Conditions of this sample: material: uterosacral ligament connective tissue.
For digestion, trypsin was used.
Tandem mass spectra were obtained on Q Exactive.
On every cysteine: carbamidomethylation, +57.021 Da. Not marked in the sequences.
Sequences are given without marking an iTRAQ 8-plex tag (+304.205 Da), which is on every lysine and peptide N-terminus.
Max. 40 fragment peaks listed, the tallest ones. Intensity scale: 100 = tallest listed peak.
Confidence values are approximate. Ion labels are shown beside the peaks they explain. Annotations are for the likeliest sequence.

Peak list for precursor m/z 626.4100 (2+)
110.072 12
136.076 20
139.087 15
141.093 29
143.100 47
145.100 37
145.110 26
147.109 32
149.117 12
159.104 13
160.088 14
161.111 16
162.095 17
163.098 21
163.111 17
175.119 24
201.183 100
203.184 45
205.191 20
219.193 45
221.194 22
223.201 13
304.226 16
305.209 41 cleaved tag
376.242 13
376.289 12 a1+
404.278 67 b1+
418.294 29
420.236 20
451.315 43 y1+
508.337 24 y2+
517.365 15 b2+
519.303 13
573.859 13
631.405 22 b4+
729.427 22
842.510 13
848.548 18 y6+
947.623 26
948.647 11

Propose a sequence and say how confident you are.
VLGGLGK - 98%

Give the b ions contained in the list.
b1, b2 and b4.

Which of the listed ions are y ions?
y1, y2 and y6.

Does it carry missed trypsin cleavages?
None.

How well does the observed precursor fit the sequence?
Taking 626.4159 as the calculated m/z, the error equals -9.4 ppm.